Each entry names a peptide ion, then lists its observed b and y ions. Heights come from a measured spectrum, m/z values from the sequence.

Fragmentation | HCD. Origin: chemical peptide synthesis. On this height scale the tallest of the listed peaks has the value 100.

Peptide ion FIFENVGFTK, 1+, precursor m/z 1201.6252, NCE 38
261.160=100 <b2>
452.250=52 <y4>
248.160=48 <y2>
551.319=23 <y5>
147.113=22 <y1>
395.229=18 <y3>
408.228=18 <b3>
537.271=11 <b4>
665.362=10 <y6>

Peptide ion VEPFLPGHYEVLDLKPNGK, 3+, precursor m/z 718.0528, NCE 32
783.917=100 <y14++>
415.230=54 <y4>
229.118=30 <b2>
840.459=24 <y15++>
962.520=24 <y17++>
656.409=15 <y6>
771.436=13 <y7>
147.113=11 <y1>
706.880=11 <y12++>
884.520=11 <y8>
543.325=9 <y5>
913.994=9 <y16++>
983.588=9 <y9>
1275.694=9 <y11>
204.134=7 <y2>
735.391=7 <y13++>
1112.631=7 <y10>
318.177=4 <y3>
1268.631=4 <b11>
1381.715=4 <b12>
1566.828=4 <y14>
326.171=2 <b3>
520.764=2 <b9++>
634.819=2 <b11++>
1003.523=2 <b18++>

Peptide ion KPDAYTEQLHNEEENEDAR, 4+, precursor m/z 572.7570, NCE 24
778.355=100 <b13++>
842.876=62 <b14++>
361.183=59 <y3>
713.833=56 <b12++>
604.269=52 <y5>
490.226=45 <y4>
575.282=38 <b5>
246.156=36 <y2>
899.898=24 <b15++>
676.330=22 <b6>
733.311=20 <y6>
302.638=13 <y5++>
412.219=11 <b4>
649.312=11 <b11++>
805.373=11 <b7>
175.119=7 <y1>
806.845=7 <y13++>
338.669=6 <b6++>
467.219=6 <b8++>
742.324=6 <y12++>
403.190=5 <b7++>
643.282=5 <b16+++>
226.155=4 <b2>
592.291=4 <b10++>
933.431=4 <b8>
245.616=3 <y4++>
367.159=3 <y6++>
476.225=3 <b12+++>
621.753=3 <y10++>
678.295=3 <y11++>
1046.515=3 <b9>
519.239=2 <b13+++>
523.761=2 <b9++>
857.369=2 <y14++>
862.354=2 <y7>
341.182=1 <b3>
720.642=1 <y18+++>
964.419=1 <b16++>

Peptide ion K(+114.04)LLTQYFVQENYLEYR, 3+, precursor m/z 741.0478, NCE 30
1114.516=100 <y8>
986.458=96 <y7>
861.483=94 <b6>
857.415=62 <y6>
1008.551=59 <b7>
698.420=52 <b5>
338.182=44 <y2>
580.309=43 <y4>
1213.585=38 <y9>
743.372=37 <y5>
467.225=36 <y3>
1107.620=26 <b8>
175.119=21 <y1>
469.313=19 <b3>
431.245=17 <b6++>
356.229=9 <b2>
504.779=9 <b7++>
1235.678=9 <b9>
1360.653=9 <y10>
557.762=7 <y8++>
682.864=6 <b10++>

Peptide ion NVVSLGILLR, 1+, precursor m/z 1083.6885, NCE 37
175.119=100 <y1>
214.119=98 <b2>
570.325=51 <b6>
313.187=49 <b3>
400.219=34 <b4>
401.287=15 <y3>
571.393=15 <y5>
288.203=14 <y2>
683.409=13 <b7>
684.477=11 <y6>
771.509=9 <y7>
514.371=6 <y4>
796.493=6 <b8>

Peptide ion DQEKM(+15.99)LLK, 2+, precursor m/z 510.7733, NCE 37
147.113=100 <y1>
244.093=63 <b2>
260.197=37 <y2>
777.454=29 <y6>
648.266=27 <b5>
373.135=21 <b3>
373.281=20 <y3>
501.230=20 <b4>
520.316=20 <y4>
761.350=20 <b6>
648.411=18 <y5>
389.231=10 <y6++>
324.637=7 <b5++>
453.260=4 <y7++>
324.709=2 <y5++>
381.179=2 <b6++>
874.434=2 <b7>

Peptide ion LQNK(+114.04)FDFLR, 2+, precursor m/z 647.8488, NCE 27
1053.548=100 <y7>
697.367=55 <y5>
242.150=51 <b2>
527.277=29 <y7++>
550.298=24 <y4>
435.271=23 <y3>
939.505=23 <y6>
175.119=15 <y1>
598.331=13 <b4>
288.203=9 <y2>
356.193=7 <b3>
470.256=6 <y6++>
860.426=6 <b6>
745.399=4 <b5>
1120.579=4 <b8>
1181.606=3 <y8>
504.251=2 <b7++>
1007.495=2 <b7>

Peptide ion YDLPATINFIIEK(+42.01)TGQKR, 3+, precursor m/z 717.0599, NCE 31
879.499=100 <y15++>
279.098=62 <b2>
1001.574=41 <y8>
795.454=29 <y13++>
830.973=27 <y14++>
888.490=27 <y7>
1114.658=24 <y9>
1375.769=20 <y11>
759.447=17 <y6>
589.342=14 <y5>
688.388=14 <y11++>
744.930=13 <y12++>
1261.726=13 <y10>
488.294=10 <y4>
936.041=10 <y16++>
175.119=8 <y1>
392.182=5 <b3>
557.833=5 <y9++>
631.367=5 <y10++>
501.291=4 <y8++>
303.214=3 <y2>
1488.853=3 <y12>
444.749=1 <y7++>
993.555=1 <y17++>
1589.901=1 <y13>

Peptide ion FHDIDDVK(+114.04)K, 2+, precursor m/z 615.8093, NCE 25
946.484=100 <y7>
285.135=77 <b2>
542.275=61 <y8++>
400.162=22 <b3>
831.457=20 <y6>
718.373=17 <y5>
1084.506=11 <b8>
488.319=10 <y3>
603.346=10 <y4>
842.368=10 <b7>
147.113=9 <y1>
389.251=9 <y2>
743.299=9 <b6>
513.246=7 <b4>
628.273=7 <b5>

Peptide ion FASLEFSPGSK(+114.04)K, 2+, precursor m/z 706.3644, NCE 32
630.357=100 <y5>
717.389=49 <y6>
864.457=49 <y7>
993.500=38 <y8>
219.113=26 <b2>
306.145=26 <b3>
1193.616=21 <y10>
147.113=14 <y1>
389.251=13 <y2>
1106.584=10 <y9>
533.304=9 <y4>
548.271=5 <b5>
419.229=3 <b4>
359.198=2 <y6++>
476.283=2 <y3>

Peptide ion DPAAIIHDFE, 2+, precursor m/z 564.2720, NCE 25
844.420=100 <y7>
773.383=89 <y6>
284.124=86 <b3>
355.161=80 <b4>
915.457=69 <y8>
660.299=63 <y5>
506.759=53 <y9++>
213.087=51 <b2>
547.215=42 <y4>
468.245=29 <b5>
980.484=27 <b9>
148.060=26 <y1>
417.211=21 <b8++>
833.415=18 <b8>
295.129=12 <y2>
490.745=8 <b9++>
581.329=8 <b6>
718.388=8 <b7>
458.232=6 <y8++>
359.698=4 <b7++>
410.156=4 <y3>
387.195=2 <y6++>
1012.510=2 <y9>
422.714=1 <y7++>

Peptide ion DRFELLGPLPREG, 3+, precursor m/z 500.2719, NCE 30
458.236=100 <y4>
661.330=67 <b5>
725.394=53 <y7>
668.373=42 <y6>
831.436=36 <b7>
548.246=32 <b4>
334.690=19 <y6++>
774.414=19 <b6>
571.320=18 <y5>
363.201=8 <y7++>
229.622=4 <y4++>
838.478=4 <y8>
416.222=3 <b7++>
272.135=2 <b2>
274.627=2 <b4++>
361.183=2 <y3>
419.204=2 <b3>
331.169=1 <b5++>